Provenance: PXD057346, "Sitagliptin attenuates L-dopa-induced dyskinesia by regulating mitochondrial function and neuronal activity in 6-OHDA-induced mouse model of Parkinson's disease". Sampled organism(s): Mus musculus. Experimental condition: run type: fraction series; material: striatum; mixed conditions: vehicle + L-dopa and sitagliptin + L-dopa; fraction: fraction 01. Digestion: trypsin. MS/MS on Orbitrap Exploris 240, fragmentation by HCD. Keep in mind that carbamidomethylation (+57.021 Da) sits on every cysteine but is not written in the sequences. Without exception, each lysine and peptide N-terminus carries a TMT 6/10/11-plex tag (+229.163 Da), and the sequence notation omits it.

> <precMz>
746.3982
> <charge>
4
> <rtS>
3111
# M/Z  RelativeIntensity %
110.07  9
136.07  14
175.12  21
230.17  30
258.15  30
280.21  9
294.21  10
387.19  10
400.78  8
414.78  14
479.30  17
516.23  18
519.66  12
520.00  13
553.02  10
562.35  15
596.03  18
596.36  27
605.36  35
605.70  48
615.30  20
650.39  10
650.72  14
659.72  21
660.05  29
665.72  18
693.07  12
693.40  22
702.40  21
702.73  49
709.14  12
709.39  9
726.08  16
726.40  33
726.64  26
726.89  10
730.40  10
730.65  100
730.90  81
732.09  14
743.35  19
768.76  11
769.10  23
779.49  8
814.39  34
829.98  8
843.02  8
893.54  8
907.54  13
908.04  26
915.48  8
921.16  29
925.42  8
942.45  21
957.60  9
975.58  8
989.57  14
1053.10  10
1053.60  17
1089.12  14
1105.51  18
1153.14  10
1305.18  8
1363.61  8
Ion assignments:
| m/z | ion |
|---|---|
| 175.12 | y1 +R |
| 294.21 | b1 2+ +K |
| 414.78 | b3 2+ +LQ |
| 957.60 | b4 +E |
| 479.30 | b4 2+ |
| 519.66 | b7 3+ +IKE |
| 843.02 | b8 2+ +Q |
| 562.35 | b8 3+ |
| 907.54 | b9 2+ +E |
| 605.36 | b9 3+ |
| 659.72 | b10 3+ +Y |
| 1053.10 | b11 2+ +Q |
| 702.40 | b11 3+ |
| 726.08 | b12 3+ +A |
| 768.76 | b13 3+ +Q |
| 258.15 | y2-CH4SO |
| 387.19 | y3-CH4SO |
| 516.23 | y4-CH4SO |
| 615.30 | y5-CH4SO |
| 743.35 | y6-CH4SO |
| 814.39 | y7-CH4SO |
| 942.45 | y8-CH4SO |
| 1105.51 | y9-CH4SO |
| 730.40 | precursor-CH4SO 4+ |
| 136.07 | immonium Y |
| 230.17 | cleaved tag |
| 520.00 | b7 3+ isotope |
| 605.70 | b9 3+ isotope |
| 660.05 | b10 3+ isotope |
| 702.73 | b11 3+ isotope |
| 769.10 | b13 3+ isotope |
| 908.04 | b9 2+ isotope |
| 1053.60 | b11 2+ isotope |
Proposed sequence: KLQEIKEQEYQAQVEEM[+15.9949]R
Match confidence: almost certain
Mods: oxidation on M17; Calculated mass: 2981.6101 Da; Matched intensity: 54%; Bonds covered: 11 of 17; Order not fixed by the main ion series: L2-Q3, I5-E7, V14-M17